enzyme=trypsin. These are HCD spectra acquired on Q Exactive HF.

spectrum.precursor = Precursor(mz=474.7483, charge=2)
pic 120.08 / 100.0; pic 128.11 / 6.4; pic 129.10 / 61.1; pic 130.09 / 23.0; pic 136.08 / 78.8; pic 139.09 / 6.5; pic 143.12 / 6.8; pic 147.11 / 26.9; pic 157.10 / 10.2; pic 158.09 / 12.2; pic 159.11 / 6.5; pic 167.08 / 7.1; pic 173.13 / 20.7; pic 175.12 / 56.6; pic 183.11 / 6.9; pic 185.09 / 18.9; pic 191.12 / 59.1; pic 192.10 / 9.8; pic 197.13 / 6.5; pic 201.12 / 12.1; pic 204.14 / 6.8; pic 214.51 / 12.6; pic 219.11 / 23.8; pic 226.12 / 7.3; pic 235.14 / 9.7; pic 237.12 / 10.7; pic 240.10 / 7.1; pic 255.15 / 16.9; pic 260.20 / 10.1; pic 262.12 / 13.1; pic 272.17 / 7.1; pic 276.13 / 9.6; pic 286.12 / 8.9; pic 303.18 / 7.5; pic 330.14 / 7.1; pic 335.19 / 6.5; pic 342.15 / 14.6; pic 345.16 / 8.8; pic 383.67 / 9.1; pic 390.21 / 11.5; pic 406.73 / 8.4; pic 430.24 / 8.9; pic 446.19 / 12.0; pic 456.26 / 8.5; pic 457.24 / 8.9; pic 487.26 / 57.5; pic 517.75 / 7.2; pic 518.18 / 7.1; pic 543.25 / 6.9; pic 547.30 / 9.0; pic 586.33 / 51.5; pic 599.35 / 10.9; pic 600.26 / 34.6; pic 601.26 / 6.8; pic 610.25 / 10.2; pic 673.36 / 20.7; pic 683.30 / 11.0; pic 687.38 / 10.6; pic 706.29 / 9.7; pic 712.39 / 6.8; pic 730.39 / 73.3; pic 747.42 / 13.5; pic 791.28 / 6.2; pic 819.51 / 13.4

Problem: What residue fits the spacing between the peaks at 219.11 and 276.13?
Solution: Observed difference: 57.02. Matching residue: glycine (G). Residue mass: 57.02.

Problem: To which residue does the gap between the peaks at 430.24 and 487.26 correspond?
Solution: Gap: 57.02 | Match: glycine (G) | Residue mass: 57.02

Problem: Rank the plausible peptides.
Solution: AFGSVGGTPR (near certain)

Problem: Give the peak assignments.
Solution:
120.08  imm F
730.39  y8
129.10  VG-CO internal
191.12  a2
487.26  y5
175.12  y1
586.33  y6
219.11  b2
673.36  y7
255.15  y2-NH3
158.09  y1-NH3
157.10  VG internal
276.13  b3
430.24  y4
345.16  b4-H2O
272.17  y2

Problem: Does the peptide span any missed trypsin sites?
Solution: None present.

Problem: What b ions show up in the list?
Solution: b2 and b3.